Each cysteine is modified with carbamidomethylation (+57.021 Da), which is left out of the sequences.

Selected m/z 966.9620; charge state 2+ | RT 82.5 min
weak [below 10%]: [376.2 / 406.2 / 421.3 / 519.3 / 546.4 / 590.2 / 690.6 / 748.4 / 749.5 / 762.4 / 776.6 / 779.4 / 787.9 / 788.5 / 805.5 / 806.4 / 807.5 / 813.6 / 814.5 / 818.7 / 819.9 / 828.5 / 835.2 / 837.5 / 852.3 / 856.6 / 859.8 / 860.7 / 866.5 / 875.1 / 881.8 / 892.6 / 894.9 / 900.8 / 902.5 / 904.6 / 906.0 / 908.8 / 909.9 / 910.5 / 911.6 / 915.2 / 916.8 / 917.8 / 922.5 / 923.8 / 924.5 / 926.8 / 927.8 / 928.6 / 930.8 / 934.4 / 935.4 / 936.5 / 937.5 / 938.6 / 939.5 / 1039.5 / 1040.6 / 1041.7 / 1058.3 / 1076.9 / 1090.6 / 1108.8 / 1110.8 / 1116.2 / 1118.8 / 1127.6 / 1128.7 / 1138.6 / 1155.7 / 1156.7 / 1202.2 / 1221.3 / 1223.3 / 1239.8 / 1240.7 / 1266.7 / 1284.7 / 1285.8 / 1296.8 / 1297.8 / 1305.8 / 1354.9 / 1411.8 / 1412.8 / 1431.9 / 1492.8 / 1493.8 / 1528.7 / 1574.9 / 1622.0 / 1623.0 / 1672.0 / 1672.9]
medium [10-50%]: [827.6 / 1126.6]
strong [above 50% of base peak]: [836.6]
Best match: NFPYN[Deamidated]GISSFGGTAIGSSR (prob. 98%)
Modifications: deamidation on N5
Monoisotopic mass: 1931.9014 Da
Precursor mass error: +4.2 ppm
Backbone bonds with an ion: 11 of 18
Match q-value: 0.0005
Protein: ATP-dependent 6-phosphofructokinase (pfkA, Q601D3)
Position in protein: 55-73
Neutral mass: 1931.909 Da
Assignments:
  406.2 y4
  519.3 y5
  590.2 y6
  805.5 y9
  806.4 y9 iso1
  827.6 y17-H2O++
  836.6 y17++
  909.9 y18++
  1039.5 y11
  1040.6 y11 iso1
  1126.6 y12
  1127.6 y12 iso1
  1239.8 y13
  1240.7 y13 iso1
  1296.8 y14
  1297.8 y14 iso1
  1411.8 y15
  1412.8 y15 iso1

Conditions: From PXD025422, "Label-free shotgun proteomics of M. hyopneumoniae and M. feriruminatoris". Species listed for the study: Mesomycoplasma hyopneumoniae 232 and Mycoplasma feriruminatoris. Sample details: strain: 232; material: cells; medium: Hayflick medium without glucose with 0.5% sodium pyruvate; time: 48 h growth. Digestion of the proteins employed trypsin. The measurements used LTQ Orbitrap Velos as the mass spectrometer and CID for fragmentation. MS2 resolution: low (0.5 m/z tolerance).